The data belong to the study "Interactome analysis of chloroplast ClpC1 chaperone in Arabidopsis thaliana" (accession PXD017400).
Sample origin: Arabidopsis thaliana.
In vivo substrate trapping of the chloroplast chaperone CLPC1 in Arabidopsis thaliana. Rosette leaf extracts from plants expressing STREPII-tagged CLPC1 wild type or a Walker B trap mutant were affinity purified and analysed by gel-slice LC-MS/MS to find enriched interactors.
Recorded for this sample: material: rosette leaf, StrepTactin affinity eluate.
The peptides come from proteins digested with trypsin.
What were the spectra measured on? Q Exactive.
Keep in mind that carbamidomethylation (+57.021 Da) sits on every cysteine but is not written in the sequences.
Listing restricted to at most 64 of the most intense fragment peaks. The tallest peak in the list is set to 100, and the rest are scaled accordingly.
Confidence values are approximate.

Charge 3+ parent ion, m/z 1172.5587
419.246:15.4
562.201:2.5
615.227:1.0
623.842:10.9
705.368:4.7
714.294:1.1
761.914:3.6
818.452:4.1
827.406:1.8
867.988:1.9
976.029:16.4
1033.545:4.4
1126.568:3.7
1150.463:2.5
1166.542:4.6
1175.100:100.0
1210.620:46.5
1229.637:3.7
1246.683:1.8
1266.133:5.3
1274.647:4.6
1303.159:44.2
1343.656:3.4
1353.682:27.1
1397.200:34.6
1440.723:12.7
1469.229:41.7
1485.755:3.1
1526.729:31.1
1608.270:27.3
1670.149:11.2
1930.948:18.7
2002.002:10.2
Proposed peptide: WNYDGSSTGQAPGEDSEVILYPQAIFRDPFR 99%
Modified residues: none | Elemental formula: C158H227N41O51 | Theoretical neutral mass: 3514.6430 Da | Precursor mass error: +3.2 ppm | Intensity explained: 90% | Precursor neutral mass: 3514.654 Da | Stretches of unproven order: W1-N2, G13-E14, S16-E17, P22-D28, P29-R31
What each peak is:
  419.246 y(3)
  562.201 b(4)-NH3
  615.227 internal-PGEDSE
  623.842 y(10)++
  705.368 y(11)++
  761.914 y(12)++
  818.452 y(13)++
  867.988 y(14)++
  976.029 y(16)++
  1033.545 y(17)++
  1126.568 y(19)++
  1150.463 b(11)-NH3
  1166.542 precursor-H2O+++
  1175.100 y(20)++
  1210.620 y(21)++
  1229.637 y(10)-NH3
  1246.683 y(10)
  1266.133 y(22)-NH3++
  1274.647 y(22)++
  1303.159 y(23)++
  1353.682 y(24)++
  1397.200 y(25)++
  1440.723 y(26)++
  1469.229 y(27)++
  1526.729 y(28)++
  1608.270 y(29)++